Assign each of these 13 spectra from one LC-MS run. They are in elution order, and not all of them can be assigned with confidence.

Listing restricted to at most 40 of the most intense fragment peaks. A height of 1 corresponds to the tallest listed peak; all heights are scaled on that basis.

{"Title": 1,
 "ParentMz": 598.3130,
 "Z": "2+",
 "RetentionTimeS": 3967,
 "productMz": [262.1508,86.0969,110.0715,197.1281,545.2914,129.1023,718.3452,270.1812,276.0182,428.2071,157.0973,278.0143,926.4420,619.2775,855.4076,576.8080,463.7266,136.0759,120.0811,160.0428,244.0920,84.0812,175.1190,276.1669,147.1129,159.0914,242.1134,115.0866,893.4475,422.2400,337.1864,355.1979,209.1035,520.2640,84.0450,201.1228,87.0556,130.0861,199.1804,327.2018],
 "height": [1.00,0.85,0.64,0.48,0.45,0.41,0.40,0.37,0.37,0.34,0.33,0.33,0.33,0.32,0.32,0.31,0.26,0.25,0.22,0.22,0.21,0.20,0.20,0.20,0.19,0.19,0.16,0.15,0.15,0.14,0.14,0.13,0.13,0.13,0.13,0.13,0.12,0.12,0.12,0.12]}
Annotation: 262.1508 y2; 86.0969 imm. L/I; 110.0715 imm. H; 129.1023 a1; 718.3452 y6; 270.1812 b2; 428.2071 y7++; 157.0973 b1; 926.4420 y8; 619.2775 y5; 855.4076 y7; 463.7266 y8++; 244.0920 internal QD; 175.1190 y1; 209.1035 internal AH; 520.2640 y9++; 84.0450 imm. Q-NH3; 87.0556 imm. N
Likeliest peptide: [Carbamyl]-LIAHVNQDSR
Match confidence: 0.85
Competing matches: another sequence or form (prob. 0.15)
Elemental formula: C49H82N18O17 | Monoisotopic mass: 1194.6105 Da | Order taken from the database: N6-D8

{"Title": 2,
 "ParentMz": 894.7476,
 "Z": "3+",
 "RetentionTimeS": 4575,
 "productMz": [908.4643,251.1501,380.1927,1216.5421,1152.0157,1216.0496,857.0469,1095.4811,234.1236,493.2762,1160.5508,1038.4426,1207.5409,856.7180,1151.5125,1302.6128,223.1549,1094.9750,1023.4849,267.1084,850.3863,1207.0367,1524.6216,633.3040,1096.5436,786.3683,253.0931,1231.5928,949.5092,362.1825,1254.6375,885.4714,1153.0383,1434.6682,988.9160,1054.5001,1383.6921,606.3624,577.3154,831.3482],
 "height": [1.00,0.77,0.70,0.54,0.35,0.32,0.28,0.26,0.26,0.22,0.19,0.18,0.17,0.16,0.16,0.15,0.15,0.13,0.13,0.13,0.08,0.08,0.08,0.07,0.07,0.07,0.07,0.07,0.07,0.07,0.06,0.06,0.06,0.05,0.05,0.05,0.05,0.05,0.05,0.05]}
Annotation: 908.4643 y8; 251.1501 b2; 380.1927 b3; 1216.5421 y21++ 13C; 1152.0157 y20++ 13C; 1216.0496 y21++; 857.0469 y22+++ 13C; 1095.4811 y19++ 13C; 493.2762 b4; 1160.5508 y10; 1038.4426 y18++; 1207.5409 y21-NH3++; 856.7180 y22+++; 1151.5125 y20++; 1302.6128 y12; 223.1549 a2; 1094.9750 y19++; 1023.4849 y9; 267.1084 internal HE; 850.3863 y15++; 1207.0367 y21-H2O++; 633.3040 internal PYAGLM; 253.0931 internal HD; 1231.5928 y11; 362.1825 b3-H2O; 606.3624 b5; 577.3154 y5
Likeliest peptide: IHEILTC[Carbamidomethyl]DEHMAAHDPYAGLMTR picked at isotope +1
Match confidence: 0.99
Elemental formula: C114H177N33O36S3 | Monoisotopic mass: 2680.2196 Da | Order taken from the database: T6-D8, E9-M11, P16-A18, G19-R23

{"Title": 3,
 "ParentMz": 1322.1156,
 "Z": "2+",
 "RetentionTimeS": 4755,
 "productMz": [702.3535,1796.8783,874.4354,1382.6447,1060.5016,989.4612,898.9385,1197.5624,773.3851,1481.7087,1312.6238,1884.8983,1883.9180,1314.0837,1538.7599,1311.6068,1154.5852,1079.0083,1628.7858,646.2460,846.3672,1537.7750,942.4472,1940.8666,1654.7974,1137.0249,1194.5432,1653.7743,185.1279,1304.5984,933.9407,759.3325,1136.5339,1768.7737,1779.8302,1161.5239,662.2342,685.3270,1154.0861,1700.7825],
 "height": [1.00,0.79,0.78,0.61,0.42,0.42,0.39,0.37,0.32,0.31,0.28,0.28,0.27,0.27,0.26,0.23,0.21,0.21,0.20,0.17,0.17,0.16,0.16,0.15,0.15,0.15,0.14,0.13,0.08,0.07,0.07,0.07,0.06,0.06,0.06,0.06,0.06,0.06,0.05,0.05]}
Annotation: 702.3535 y6; 1796.8783 y17; 874.4354 y8; 1382.6447 y13; 1060.5016 y10; 989.4612 y9; 898.9385 y17++; 1197.5624 y11; 773.3851 y7; 1481.7087 y14; 1312.6238 p-H2O++; 1883.9180 y18; 1311.6068 y12; 1079.0083 y20++; 1628.7858 y15; 646.2460 b6; 846.3672 b8; 942.4472 y18++; 1940.8666 b19; 1653.7743 b16; 185.1279 b2; 933.9407 y18-NH3++; 759.3325 b7; 1136.5339 y21++; 1768.7737 b17; 1779.8302 y17-NH3; 1161.5239 b11; 685.3270 y6-NH3
Likeliest peptide: AIADDC[Carbamidomethyl]LSPAFVANHADTAPNSTQR picked at isotope +1
Match confidence: 0.99
Elemental formula: C110H172N34O40S | Monoisotopic mass: 2641.2191 Da | Order taken from the database: A1-I2, A3-D4, P9-A10, P20-R25

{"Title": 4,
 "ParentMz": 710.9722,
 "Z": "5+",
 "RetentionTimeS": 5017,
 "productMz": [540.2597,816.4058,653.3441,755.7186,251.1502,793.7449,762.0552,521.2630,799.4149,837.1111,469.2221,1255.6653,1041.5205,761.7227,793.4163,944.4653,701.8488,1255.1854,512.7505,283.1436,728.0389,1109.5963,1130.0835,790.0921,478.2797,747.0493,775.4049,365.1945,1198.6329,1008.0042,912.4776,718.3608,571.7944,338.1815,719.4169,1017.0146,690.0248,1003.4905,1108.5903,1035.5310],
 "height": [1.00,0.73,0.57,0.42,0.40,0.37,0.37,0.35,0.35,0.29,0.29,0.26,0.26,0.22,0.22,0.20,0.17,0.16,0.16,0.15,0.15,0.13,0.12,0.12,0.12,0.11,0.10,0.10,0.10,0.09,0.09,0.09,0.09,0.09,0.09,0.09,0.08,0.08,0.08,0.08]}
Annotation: 540.2597 y4; 816.4058 y6; 653.3441 y5; 251.1502 b2; 762.0552 b19+++ 13C; 521.2630 y8++; 799.4149 b20+++; 837.1111 b21+++; 469.2221 y3; 1041.5205 y8; 761.7227 b19+++; 793.4163 b13-NH3++; 944.4653 y7; 512.7505 y8-NH3++; 728.0389 b18+++; 478.2797 b4; 365.1945 b3; 338.1815 y2; 719.4169 b6; 690.0248 b17+++
Likeliest peptide: LHNILQPYHHHIVEQHANTLLPQYLAMYR picked at isotope +1
Match confidence: 0.85
Competing matches: LHNILQPYHHHIVEQHAN[Deamidated]TLLPQYLAMYR (prob. 0.10)
Elemental formula: C163H245N47O41S | Monoisotopic mass: 3548.8252 Da | Order taken from the database: L1-H2, L5-Q6, P7-A17, Y28-R29

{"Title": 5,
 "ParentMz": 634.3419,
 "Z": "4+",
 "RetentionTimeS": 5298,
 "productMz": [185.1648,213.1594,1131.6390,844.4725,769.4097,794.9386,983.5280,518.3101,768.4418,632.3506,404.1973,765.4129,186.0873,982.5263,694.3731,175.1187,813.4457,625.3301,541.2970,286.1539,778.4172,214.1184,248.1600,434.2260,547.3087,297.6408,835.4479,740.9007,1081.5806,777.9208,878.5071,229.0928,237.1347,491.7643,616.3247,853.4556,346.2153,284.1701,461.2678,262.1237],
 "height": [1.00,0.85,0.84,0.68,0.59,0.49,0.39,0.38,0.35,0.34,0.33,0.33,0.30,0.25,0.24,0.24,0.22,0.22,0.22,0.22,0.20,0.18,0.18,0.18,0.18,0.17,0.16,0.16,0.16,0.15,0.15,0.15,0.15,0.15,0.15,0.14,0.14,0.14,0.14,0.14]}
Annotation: 769.4097 y14-NH3++; 404.1973 b7++; 813.4457 y15++; 778.4172 y14++ 13C; 297.6408 b5++; 777.9208 y14++; 284.1701 y2; 262.1237 b4++
Likeliest peptide: HTHFAVNVASSSEVKDLLQAIHK picked at isotope +3
Match confidence: 0.85
Competing matches: another sequence or form (prob. 0.15)
Elemental formula: C112H179N33O34 | Monoisotopic mass: 2530.3292 Da | Order taken from the database: H1-F4, V6-N7, S10-I21, H22-K23

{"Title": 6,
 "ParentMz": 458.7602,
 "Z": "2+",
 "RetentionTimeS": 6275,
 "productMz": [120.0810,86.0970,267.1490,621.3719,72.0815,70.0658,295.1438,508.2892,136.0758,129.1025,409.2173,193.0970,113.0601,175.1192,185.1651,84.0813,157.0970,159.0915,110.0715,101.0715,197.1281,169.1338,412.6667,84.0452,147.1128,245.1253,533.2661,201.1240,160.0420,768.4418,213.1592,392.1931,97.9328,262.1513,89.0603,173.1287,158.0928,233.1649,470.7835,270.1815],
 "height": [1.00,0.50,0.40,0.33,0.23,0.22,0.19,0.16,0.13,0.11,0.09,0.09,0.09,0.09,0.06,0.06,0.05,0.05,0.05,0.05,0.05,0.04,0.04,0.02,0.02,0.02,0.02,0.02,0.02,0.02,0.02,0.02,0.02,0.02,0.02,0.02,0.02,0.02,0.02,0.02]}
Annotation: 120.0810 imm. F; 86.0970 imm. L/I; 267.1490 a2; 621.3719 y5; 72.0815 imm. V; 295.1438 b2; 508.2892 y4; 409.2173 y3; 175.1192 y1; 185.1651 internal LV-CO; 245.1253 y2-NH3; 768.4418 y6; 213.1592 internal LV; 392.1931 y3-NH3; 262.1513 y2; 158.0928 y1-NH3
Likeliest peptide: FFLVFSR picked at isotope +1
Match confidence: 0.99
Elemental formula: C47H66N10O9 | Monoisotopic mass: 914.5014 Da | Order taken from the database: none

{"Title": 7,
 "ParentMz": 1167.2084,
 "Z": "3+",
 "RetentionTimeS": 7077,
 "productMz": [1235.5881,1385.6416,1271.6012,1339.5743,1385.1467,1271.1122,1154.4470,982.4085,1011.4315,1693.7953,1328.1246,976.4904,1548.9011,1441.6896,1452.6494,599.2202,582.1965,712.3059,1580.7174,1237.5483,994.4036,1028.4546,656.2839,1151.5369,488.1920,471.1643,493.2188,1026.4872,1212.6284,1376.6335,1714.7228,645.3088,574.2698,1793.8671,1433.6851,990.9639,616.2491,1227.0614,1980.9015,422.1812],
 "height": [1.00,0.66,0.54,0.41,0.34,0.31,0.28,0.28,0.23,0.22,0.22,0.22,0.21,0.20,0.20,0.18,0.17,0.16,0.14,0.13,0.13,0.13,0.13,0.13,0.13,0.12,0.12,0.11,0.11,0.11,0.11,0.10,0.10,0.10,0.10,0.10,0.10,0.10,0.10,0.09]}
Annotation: 1235.5881 y22++; 1385.6416 y25++ 13C; 1339.5743 y11; 1385.1467 y25++; 1271.1122 y23++; 1154.4470 y9; 982.4085 y7; 1011.4315 b10-NH3; 1693.7953 y14; 1328.1246 y24++; 1441.6896 y26++; 1452.6494 y12; 599.2202 b6-NH3; 712.3059 b7-NH3; 1580.7174 y13; 1028.4546 b10; 656.2839 y5; 1151.5369 y20++; 488.1920 b5; 471.1643 b5-NH3; 493.2188 y4; 1026.4872 y18++; 1376.6335 y25-NH3++; 990.9639 y17++; 616.2491 b6; 1227.0614 y22-NH3++; 1980.9015 y17; 422.1812 y3
Likeliest peptide: GAMNNQLNNAPASYAGMVLQLGKGDYYYAC[Carbamidomethyl]SR picked at isotope +2
Match confidence: 0.99
Elemental formula: C150H229N43O48S3 | Monoisotopic mass: 3496.5962 Da | Order taken from the database: G1-N5, P11-A12, S13-Y14, G16-V18, G22-K23, G24-D25, C30-R32

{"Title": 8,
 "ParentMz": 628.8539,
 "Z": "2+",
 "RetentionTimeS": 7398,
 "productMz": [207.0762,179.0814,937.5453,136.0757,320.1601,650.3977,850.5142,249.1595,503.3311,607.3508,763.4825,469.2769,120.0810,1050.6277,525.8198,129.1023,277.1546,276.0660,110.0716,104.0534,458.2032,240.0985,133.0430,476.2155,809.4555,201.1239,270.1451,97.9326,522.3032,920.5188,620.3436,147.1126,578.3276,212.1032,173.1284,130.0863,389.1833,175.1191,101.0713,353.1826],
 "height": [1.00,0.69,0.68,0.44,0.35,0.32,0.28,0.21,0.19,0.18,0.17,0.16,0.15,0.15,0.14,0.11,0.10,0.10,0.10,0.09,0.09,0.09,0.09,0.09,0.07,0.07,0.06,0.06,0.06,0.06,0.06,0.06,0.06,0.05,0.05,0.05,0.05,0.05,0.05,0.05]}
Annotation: 207.0762 b1; 179.0814 a1; 937.5453 y8; 136.0757 imm. Y; 320.1601 b2; 650.3977 y5; 850.5142 y7; 503.3311 y4; 763.4825 y6; 469.2769 y8++; 120.0810 imm. F; 1050.6277 y9; 525.8198 y9++; 129.1023 y1-H2O; 476.2155 b4-H2O; 201.1239 internal LS; 920.5188 y8-NH3; 620.3436 p-NH3++; 147.1126 y1; 173.1284 internal LS-CO; 130.0863 y1-NH3; 389.1833 b3-H2O
Likeliest peptide: [Carbamyl]-YLSSLFSLRK
Match confidence: 0.85
Competing matches: another sequence or form (prob. 0.15)
Elemental formula: C58H93N15O16 | Monoisotopic mass: 1255.6925 Da | Order taken from the database: S7-R9

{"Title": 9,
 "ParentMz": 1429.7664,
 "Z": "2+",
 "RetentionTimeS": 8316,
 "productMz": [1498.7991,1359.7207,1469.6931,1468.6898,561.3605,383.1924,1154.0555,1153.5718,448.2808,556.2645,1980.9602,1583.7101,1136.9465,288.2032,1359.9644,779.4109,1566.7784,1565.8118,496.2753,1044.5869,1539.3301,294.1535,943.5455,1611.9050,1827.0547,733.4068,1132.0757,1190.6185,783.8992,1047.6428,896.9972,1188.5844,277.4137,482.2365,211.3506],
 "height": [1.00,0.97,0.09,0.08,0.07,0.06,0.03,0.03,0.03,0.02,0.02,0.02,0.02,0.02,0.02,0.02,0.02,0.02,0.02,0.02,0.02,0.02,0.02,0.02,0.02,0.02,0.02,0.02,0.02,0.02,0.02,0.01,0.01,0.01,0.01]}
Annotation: no ion series assigned
Likeliest peptide: no peptide assigned

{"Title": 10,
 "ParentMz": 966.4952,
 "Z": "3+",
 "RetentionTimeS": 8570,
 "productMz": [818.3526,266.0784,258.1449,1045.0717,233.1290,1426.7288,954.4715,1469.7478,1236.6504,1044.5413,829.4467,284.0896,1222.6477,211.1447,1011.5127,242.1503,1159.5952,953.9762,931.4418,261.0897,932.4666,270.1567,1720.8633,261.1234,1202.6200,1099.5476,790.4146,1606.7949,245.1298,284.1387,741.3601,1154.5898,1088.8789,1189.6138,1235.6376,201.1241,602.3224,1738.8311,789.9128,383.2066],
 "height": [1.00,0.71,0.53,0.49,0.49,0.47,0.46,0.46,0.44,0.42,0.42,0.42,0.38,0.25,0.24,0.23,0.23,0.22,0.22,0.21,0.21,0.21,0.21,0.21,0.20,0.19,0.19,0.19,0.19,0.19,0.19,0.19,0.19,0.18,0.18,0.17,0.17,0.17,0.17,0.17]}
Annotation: 818.3526 y8; 258.1449 b3; 1426.7288 y13; 1469.7478 b13; 1044.5413 y10; 931.4418 y9; 383.2066 internal VPW
Likeliest peptide: TGVIFQIMDEHVVPWVILPDGDGTEK picked at isotope +2
Match confidence: 0.60
Competing matches: another sequence or form (prob. 0.40)

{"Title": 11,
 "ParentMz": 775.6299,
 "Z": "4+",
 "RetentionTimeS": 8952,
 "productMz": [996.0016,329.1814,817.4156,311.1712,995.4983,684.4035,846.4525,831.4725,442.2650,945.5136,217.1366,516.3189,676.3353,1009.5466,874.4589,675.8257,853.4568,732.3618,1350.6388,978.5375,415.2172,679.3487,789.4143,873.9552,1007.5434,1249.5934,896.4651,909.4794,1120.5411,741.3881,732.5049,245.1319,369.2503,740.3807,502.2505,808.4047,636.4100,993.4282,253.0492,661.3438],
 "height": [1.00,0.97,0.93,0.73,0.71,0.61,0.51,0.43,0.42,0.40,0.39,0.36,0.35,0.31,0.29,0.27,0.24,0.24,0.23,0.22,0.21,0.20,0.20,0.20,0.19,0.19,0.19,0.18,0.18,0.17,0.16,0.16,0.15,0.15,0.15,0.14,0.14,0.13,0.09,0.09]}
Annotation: 996.0016 y18++ 13C; 817.4156 y14++; 995.4983 y18++; 217.1366 a2; 874.4589 y15++ 13C; 675.8257 y11++; 732.3618 y12++; 1350.6388 y11; 679.3487 b6; 873.9552 y15++; 1249.5934 y10; 909.4794 y16++; 1120.5411 y9; 741.3881 y6; 245.1319 b2; 808.4047 y14-H2O++; 993.4282 b9-NH3; 661.3438 b6-H2O
Likeliest peptide: MLGTLYGNC[Carbamidomethyl]VGDAIGLLTEFMTKEEAHK picked at isotope +1
Match confidence: 0.85
Competing matches: another sequence or form (prob. 0.15)
Elemental formula: C135H216N34O43S3 | Monoisotopic mass: 3097.4923 Da | Order taken from the database: M1-L2, G3-Y6, G7-V10, G11-D12, G15-L16, F20-T22, K23-K28

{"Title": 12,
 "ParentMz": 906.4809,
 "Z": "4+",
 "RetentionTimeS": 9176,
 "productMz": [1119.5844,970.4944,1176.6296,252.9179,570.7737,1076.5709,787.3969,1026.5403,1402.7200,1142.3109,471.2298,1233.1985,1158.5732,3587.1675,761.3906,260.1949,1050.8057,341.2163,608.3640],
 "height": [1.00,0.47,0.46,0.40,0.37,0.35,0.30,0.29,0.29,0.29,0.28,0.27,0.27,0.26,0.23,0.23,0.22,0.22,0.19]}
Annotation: 970.4944 y18++; 1176.6296 y22++; 1076.5709 y20++; 1402.7200 y13; 1158.5732 b11; 761.3906 y14-H2O++; 341.2163 b3
Likeliest peptide: QVITNAC[Carbamidomethyl]ATQAILSVLLN[Deamidated]TAHPDIDLGPNLSSFK
Match confidence: 0.30
Competing matches: QVITNAC[Carbamidomethyl]ATQAILSVLLNTAHPDIDLGPNLSSFK picked at isotope +1 (prob. 0.25); another sequence or form (prob. 0.45)

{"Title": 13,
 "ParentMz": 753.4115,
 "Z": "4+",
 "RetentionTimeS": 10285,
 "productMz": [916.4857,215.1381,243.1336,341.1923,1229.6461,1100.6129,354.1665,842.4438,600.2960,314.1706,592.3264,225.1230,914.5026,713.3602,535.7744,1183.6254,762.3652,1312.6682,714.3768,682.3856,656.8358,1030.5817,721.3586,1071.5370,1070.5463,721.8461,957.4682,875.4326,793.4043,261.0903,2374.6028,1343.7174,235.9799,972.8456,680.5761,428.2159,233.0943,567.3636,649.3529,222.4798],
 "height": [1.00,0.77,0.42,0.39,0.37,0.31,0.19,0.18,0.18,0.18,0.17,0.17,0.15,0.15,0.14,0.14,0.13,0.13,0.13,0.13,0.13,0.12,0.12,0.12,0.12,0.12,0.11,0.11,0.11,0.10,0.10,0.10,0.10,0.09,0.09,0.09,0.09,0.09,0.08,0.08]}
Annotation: 916.4857 y8; 215.1381 a2; 243.1336 b2; 341.1923 y3; 1229.6461 y11; 1100.6129 y10; 354.1665 b3-H2O; 314.1706 internal IEA; 225.1230 b2-H2O; 682.3856 y6; 721.3586 b12++; 567.3636 y5
Likeliest peptide: ELEISNLRELEDLIIEAIYADIIHGK picked at isotope +1
Match confidence: 0.85
Competing matches: another sequence or form (prob. 0.15)
Elemental formula: C135H221N33O44 | Monoisotopic mass: 3008.6070 Da | Order taken from the database: E1-L2, E3-D12, A17-I18, Y19-A20, H24-K26

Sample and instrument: The analysed material came from Nematostella vectensis. Proteins were subjected to digestion with trypsin. Precursors were fragmented using HCD; instrument: Q Exactive.